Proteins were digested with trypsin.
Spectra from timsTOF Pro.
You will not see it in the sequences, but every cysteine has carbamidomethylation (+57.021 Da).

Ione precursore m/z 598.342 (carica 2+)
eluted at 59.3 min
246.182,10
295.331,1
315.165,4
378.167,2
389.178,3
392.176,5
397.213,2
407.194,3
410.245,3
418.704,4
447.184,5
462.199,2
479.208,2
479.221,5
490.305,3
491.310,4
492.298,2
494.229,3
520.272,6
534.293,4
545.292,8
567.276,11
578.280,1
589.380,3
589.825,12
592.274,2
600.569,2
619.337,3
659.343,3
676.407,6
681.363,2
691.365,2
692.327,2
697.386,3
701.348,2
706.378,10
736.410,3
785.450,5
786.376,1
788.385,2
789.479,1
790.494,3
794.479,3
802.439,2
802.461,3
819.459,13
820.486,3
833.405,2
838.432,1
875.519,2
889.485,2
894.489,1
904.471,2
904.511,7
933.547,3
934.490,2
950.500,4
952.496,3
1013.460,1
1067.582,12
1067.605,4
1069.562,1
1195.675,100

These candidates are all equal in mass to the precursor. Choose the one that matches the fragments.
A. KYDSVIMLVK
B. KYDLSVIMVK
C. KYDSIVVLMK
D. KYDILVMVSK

B, peptide KYDLSVIMVK.

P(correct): 99%
Peak assignments: 246.18 [y2], 389.18 [b3-H2O], 407.19 [b3], 490.31 [y4], 520.27 [b4], 534.29 [y9 2+], 589.38 [y5], 589.83 [precursor-NH3 2+], 676.41 [y6], 706.38 [b6], 789.48 [y7], 802.44 [b7-NH3], 819.46 [b7], 904.51 [y8], 950.50 [b8], 1067.58 [y9], 1195.68 [precursor]